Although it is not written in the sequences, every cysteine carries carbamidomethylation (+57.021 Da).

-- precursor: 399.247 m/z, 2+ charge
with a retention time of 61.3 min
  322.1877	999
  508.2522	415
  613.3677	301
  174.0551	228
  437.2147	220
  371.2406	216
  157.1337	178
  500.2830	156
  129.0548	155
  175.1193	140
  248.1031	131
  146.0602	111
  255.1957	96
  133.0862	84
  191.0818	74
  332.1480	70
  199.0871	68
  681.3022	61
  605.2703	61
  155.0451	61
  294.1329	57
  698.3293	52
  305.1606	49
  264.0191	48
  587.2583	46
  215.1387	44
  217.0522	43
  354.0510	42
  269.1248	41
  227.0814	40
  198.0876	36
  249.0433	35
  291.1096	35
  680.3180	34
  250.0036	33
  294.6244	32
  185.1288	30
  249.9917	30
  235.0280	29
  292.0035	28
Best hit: ALIEPVR
How sure: 0.95
Other possibilities: nothing close
PTMs: none
Molecular formula: C36H64N10O10
Theoretical neutral mass: 796.4807 Da
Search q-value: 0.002
Neutral mass: 796.479 Da
Order not shown by the fragments: A1-L2, P5-V6
Fragment ions: 613.3677 (y5+) | 371.2406 (y3+) | 157.1337 (a2+) | 500.2830 (y4+) | 175.1193 (y1+) | 185.1288 (b2+)

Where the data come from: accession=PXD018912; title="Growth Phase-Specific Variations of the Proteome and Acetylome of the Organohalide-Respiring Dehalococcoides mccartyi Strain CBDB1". This sample is of Dehalococcoides mccartyi CBDB1 origin. Urea lysis with freeze/thaw and sonication, DTT/IAA, trypsin digestion, C18 desalting; acetyl-lysine peptides enriched with PTMScan antibody beads; nanoLC C18 100 min gradient, Orbitrap Fusion or Q Exactive HF, HCD data-dependent acquisition. Sample details: strain: CBDB1; material: cells; medium: carbonate-buffered synthetic medium with acetate, hydrogen and 1,2,3-trichlorobenzene. The enzyme used for digestion was trypsin.